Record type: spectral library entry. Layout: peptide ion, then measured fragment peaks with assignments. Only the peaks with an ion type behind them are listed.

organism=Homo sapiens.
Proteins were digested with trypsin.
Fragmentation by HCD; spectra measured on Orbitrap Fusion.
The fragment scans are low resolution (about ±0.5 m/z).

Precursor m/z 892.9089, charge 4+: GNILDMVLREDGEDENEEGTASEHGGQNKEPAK
  147.10 <46> y1
  154.98 <64> b2-NH3
  172.07 <534> b2
  257.11 <137> a3 or b5 2+
  285.16 <395> b3
  315.21 <278> y3
  398.30 <55> b4
  444.32 <49> y4
  496.31 <37> b5-NH3
  513.39 <33> b5
  533.53 <62> y10 2+
  644.43 <35> b6
  677.07 <73> y13 2+
  686.50 <34> y6
  726.34 <52> b7-NH3
  727.53 <55> y14 2+
  743.43 <34> b7
  756.08 <203> y15 2+
  820.63 <160> y16 2+
  884.78 <128> y17 2+
  905.37 <123> y25 3+
  942.15 <157> y18 2+
  943.11 <248> y26 3+
  976.10 <213> y27 3+
  1019.69 <264> y28 3+
  1052.17 <255> y29-H2O 3+ or y29-NH3 3+
  1058.11 <999> y29 3+
  1095.89 <979> y30 3+
  1128.74 <41> y21 2+
  1133.20 <85> y31 3+
  1281.57 <36> y12
  1352.71 <33> y13
Confidence: very strong